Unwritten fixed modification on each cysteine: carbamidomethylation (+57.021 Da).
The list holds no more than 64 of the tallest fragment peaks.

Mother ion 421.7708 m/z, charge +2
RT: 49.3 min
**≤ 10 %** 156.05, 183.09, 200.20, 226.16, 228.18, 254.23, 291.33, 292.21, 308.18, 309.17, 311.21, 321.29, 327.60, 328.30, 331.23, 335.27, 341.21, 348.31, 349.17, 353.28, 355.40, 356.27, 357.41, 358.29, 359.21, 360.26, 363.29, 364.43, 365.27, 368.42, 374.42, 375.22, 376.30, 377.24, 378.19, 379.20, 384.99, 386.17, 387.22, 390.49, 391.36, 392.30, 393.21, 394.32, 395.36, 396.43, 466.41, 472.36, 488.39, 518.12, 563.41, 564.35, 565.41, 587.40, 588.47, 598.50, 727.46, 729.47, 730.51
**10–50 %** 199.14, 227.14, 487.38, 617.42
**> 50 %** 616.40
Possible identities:
#1 LLEINLK, 85%
#2 other, 15%
Modifications: none
Molecular formula: C39H71N9O11
Precursor error: -0.3 ppm
Cleavages seen: 4 of 6
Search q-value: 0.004
Residues the ladder does not order: N5-K7
Assignments:
* 199.14 = a2
* 227.14 = b2
* 365.27 = y6++
* 374.42 = y3
* 487.38 = y4
* 616.40 = y5
* 617.42 = y5 iso1
* 729.47 = y6
* 730.51 = y6 iso1

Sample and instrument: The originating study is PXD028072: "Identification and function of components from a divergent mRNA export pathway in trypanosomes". The origin of the sample is Trypanosoma cruzi Dm28c. Sample details: strain: Dm28c; genotype: wild type. Proteins were subjected to digestion with trypsin. Mass spectrometer: LTQ Orbitrap XL ETD. MS2 resolution: low (0.5 m/z tolerance).